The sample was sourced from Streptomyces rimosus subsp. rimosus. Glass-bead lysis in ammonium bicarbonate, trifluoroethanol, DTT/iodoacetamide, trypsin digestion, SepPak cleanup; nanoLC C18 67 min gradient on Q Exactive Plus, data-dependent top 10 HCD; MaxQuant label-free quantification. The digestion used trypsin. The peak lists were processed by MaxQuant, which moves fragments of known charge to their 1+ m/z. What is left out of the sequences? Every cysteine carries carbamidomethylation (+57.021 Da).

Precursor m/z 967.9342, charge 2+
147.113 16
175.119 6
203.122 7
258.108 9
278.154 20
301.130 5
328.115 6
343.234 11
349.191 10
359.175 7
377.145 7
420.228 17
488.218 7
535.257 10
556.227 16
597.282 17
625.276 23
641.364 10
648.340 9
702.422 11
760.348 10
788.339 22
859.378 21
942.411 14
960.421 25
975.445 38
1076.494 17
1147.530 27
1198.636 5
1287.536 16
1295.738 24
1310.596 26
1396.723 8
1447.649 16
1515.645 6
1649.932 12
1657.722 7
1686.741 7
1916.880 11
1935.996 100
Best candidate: MVQEHYATPDDIDAAMK [almost certain]
Modifications: none | Mass error: -0.6 ppm | Explained intensity: 68% | Bonds covered: 12 of 16 | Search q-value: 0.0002 | Protein: 3-hydroxybutyryl-CoA dehydrogenase (mmgB1, A0ABY3YV66) | Location: 538-554 | Taxon: Streptomyces rimosus | Measured neutral mass: 1933.854 Da | Order taken from the database: M1-Q3, P9-D11
Annotation: y1 at 147.113, a2 at 203.122, internal QE at 258.108, y2 at 278.154, internal HY at 301.130, internal PDD at 328.115, y3 at 349.191, b3 at 359.175, y4 at 420.228, b4 at 488.218, y5 at 535.257, internal PDDID at 556.227, a5 at 597.282, b5 at 625.276, y6 at 648.340, a6 at 760.348, b6 at 788.339, b7 at 859.378, b8-H2O at 942.411, b8 at 960.421, y9 at 975.445, y10 at 1076.494, y11 at 1147.530, b11 at 1287.536, y12 at 1310.596, y13 at 1447.649, b13 at 1515.645, b15 at 1657.722, y15-H2O at 1686.741